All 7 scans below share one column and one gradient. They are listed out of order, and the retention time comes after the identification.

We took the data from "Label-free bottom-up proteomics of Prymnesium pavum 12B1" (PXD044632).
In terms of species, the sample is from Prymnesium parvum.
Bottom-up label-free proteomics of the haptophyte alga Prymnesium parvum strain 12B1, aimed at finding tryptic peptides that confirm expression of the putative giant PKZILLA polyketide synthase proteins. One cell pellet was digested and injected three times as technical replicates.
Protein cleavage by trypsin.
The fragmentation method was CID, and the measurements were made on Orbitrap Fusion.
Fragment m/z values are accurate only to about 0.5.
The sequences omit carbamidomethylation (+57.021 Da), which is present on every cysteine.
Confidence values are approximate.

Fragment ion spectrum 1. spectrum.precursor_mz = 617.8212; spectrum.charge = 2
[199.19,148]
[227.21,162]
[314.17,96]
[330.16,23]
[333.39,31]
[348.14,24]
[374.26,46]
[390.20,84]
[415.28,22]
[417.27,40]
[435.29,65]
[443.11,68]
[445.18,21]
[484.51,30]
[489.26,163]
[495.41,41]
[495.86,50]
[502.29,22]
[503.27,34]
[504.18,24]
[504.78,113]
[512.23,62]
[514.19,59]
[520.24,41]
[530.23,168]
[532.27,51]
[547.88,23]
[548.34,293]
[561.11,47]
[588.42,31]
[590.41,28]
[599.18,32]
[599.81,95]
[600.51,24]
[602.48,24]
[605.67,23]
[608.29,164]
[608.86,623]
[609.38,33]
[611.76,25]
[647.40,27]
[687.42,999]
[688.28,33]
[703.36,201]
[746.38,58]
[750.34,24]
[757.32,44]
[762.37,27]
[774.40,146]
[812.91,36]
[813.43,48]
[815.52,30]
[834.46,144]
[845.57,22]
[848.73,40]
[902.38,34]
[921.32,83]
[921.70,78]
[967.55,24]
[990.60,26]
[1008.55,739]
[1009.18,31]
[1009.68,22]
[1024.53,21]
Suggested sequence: LLSFADVDAQR (99%)
Peak annotations: 199.19 -> a2, 227.21 -> b2, 314.17 -> b3, 374.26 -> y3, 489.26 -> y4, 504.78 -> y9 2+, 532.27 -> b5, 588.42 -> y5, 608.86 -> precursor-H2O 2+, 647.40 -> b6, 703.36 -> y6, 746.38 -> b7, 757.32 -> y7-NH3, 774.40 -> y7, 921.32 -> y8, 1008.55 -> y9
Eluted at 81.8 min

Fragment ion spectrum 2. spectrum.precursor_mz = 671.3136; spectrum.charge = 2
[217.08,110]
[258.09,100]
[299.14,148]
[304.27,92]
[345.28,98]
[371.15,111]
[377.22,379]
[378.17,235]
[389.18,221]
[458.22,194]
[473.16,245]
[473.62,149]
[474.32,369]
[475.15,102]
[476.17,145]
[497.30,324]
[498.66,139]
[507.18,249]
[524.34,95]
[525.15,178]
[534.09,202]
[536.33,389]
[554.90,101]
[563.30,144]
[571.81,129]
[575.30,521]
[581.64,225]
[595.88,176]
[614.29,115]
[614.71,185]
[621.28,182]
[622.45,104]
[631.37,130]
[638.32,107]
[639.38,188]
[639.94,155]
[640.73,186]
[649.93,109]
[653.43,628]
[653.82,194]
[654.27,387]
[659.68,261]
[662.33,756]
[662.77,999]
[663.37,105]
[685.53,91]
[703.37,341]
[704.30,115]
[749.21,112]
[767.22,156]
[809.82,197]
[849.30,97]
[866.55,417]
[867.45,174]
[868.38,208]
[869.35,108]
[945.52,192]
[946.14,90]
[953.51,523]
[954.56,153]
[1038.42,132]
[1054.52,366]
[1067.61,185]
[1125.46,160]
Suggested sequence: TDATSYQTGLER (99%)
Peak annotations: 217.08 -> b2, 304.27 -> y2, 371.15 -> b4-H2O, 389.18 -> b4, 458.22 -> b5-H2O, 474.32 -> y4, 475.15 -> y4 iso1, 476.17 -> b5, 563.30 -> y10 2+, 575.30 -> y5, 621.28 -> b6-H2O, 639.38 -> b6, 662.77 -> precursor-H2O 2+, 703.37 -> y6, 704.30 -> y6 iso1, 767.22 -> b7, 866.55 -> y7, 867.45 -> y7 iso1, 868.38 -> b8, 869.35 -> b8 iso1, 953.51 -> y8, 954.56 -> y8 iso1, 1038.42 -> b10, 1054.52 -> y9, 1125.46 -> y10
Eluted at 44.8 min

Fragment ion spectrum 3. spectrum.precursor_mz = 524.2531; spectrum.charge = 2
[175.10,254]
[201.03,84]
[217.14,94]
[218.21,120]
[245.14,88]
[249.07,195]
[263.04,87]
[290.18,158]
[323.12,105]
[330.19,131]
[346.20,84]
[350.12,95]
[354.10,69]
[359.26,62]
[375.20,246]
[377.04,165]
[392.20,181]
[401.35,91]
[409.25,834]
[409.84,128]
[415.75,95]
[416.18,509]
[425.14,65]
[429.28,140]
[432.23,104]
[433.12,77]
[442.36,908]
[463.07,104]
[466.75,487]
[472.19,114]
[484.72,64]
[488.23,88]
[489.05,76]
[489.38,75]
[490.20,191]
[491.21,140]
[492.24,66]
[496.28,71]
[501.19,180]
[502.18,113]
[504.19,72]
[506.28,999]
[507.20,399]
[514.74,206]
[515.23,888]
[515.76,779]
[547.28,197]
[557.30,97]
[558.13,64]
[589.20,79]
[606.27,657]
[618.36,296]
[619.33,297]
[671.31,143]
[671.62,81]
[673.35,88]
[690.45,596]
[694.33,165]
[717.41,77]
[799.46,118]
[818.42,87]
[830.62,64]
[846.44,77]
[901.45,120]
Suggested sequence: DNKAEDLSR (99%)
Peak annotations: 175.10 -> y1, 245.14 -> y2-NH3, 330.19 -> a3, 375.20 -> y3, 409.84 -> y7 2+, 429.28 -> b4, 466.75 -> y8 2+, 472.19 -> y4-H2O, 490.20 -> y4, 515.23 -> precursor-H2O 2+, 619.33 -> y5, 673.35 -> b6 or y6-NH3, 690.45 -> y6, 818.42 -> y7
Eluted at 13.7 min

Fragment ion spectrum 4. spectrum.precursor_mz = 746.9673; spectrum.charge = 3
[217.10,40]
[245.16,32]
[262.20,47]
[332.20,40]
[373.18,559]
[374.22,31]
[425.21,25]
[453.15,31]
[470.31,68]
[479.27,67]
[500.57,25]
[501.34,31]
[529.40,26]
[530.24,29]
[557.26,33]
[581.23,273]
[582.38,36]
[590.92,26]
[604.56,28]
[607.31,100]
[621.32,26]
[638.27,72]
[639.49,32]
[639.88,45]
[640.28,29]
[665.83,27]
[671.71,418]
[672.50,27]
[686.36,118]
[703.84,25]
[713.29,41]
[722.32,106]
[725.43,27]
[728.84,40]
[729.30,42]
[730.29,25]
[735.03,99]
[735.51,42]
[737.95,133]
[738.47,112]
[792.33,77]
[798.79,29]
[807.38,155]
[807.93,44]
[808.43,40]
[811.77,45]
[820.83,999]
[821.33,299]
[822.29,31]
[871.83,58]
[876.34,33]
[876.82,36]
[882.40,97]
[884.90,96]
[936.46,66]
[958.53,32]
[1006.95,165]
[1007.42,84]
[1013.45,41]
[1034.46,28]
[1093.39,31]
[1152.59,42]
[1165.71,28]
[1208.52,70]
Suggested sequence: EPPFQGSAHCDMCDGAFGQK (99%)
Peak annotations: 332.20 -> y3, 479.27 -> y4, 581.23 -> b5-H2O, 582.38 -> b5-H2O iso1, 607.31 -> y6, 638.27 -> b6-H2O, 671.71 -> y18 3+, 713.29 -> y12 2+, 722.32 -> y7, 725.43 -> b7-H2O, 792.33 -> y14 2+, 820.83 -> y15 2+, 882.40 -> y8, 884.90 -> y16 2+, 958.53 -> y17 2+, 1006.95 -> y18 2+, 1013.45 -> y9, 1208.52 -> b11-H2O
Eluted at 65.1 min

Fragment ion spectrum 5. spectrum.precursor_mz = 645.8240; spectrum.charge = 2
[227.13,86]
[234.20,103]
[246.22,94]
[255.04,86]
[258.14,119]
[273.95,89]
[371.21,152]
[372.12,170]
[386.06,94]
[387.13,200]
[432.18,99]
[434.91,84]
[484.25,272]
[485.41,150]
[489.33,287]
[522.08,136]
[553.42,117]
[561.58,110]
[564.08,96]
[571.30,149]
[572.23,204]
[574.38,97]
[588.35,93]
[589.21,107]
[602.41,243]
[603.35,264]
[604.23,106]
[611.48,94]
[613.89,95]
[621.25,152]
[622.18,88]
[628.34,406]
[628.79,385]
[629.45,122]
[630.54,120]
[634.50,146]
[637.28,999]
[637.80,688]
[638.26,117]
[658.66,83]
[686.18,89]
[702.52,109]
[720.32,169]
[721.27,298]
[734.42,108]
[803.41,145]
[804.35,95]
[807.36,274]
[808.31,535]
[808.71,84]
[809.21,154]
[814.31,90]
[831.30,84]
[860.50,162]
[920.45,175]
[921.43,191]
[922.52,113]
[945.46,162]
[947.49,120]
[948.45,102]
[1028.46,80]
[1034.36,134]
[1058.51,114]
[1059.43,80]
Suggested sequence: SGLLLSCAGDAAR (99%)
Peak annotations: 246.22 -> y2, 258.14 -> b3, 371.21 -> b4, 432.18 -> y4, 484.25 -> b5, 489.33 -> y5, 553.42 -> b6-H2O, 571.30 -> b6, 602.41 -> y12 2+, 637.80 -> precursor-NH3 2+, 720.32 -> y7, 807.36 -> y8, 920.45 -> y9
Eluted at 64.9 min

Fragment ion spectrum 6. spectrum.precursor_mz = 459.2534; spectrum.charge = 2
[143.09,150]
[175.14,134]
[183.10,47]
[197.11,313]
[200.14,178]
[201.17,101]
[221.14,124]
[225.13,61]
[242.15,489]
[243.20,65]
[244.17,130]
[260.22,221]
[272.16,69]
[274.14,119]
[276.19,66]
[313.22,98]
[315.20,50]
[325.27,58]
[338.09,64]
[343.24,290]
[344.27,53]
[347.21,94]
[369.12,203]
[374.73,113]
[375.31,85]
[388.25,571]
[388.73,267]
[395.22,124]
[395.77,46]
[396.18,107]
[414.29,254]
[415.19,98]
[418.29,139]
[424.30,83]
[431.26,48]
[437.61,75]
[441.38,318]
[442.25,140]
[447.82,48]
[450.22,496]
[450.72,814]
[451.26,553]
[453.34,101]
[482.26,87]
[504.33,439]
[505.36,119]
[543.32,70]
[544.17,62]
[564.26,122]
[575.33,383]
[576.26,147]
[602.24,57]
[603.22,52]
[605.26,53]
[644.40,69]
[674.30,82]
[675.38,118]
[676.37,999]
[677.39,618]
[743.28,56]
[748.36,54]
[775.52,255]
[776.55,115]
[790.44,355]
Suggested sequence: AAVTAETVR (99%)
Peak annotations: 143.09 -> b2, 175.14 -> y1, 225.13 -> b3-NH3, 242.15 -> b3, 274.14 -> y2, 315.20 -> a4, 325.27 -> b4-H2O, 343.24 -> b4, 375.31 -> y3, 388.25 -> y7 2+, 414.29 -> b5, 415.19 -> b5 iso1, 450.22 -> precursor-H2O 2+, 504.33 -> y4, 505.36 -> y4 iso1, 543.32 -> b6, 575.33 -> y5, 576.26 -> y5 iso1, 644.40 -> b7, 676.37 -> y6, 743.28 -> b8, 775.52 -> y7, 776.55 -> y7 iso1
Eluted at 22.4 min

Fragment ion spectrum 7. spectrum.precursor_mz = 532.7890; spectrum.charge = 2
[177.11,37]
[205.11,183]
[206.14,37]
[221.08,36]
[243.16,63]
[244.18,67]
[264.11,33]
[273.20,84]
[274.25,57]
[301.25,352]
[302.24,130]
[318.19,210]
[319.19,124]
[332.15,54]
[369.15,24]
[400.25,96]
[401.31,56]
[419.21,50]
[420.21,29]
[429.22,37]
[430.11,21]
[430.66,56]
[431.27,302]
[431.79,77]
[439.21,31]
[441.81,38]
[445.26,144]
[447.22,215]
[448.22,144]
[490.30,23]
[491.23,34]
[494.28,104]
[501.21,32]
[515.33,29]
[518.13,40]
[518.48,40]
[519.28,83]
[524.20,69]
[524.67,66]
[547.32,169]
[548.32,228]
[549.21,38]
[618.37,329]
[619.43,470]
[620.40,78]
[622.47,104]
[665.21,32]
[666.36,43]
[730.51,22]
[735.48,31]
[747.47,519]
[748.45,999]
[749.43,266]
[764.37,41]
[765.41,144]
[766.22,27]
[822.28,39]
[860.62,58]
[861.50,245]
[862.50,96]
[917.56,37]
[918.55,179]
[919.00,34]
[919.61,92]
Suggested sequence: FGIEAFVGPK (99%)
Peak annotations: 177.11 -> a2, 205.11 -> b2, 244.18 -> y2, 301.25 -> y3, 318.19 -> b3, 400.25 -> y4, 419.21 -> a4, 429.22 -> b4-H2O, 447.22 -> b4, 490.30 -> a5, 547.32 -> y5, 618.37 -> y6, 747.47 -> y7, 764.37 -> b7, 860.62 -> y8, 917.56 -> y9, 918.55 -> b9
Eluted at 89.1 min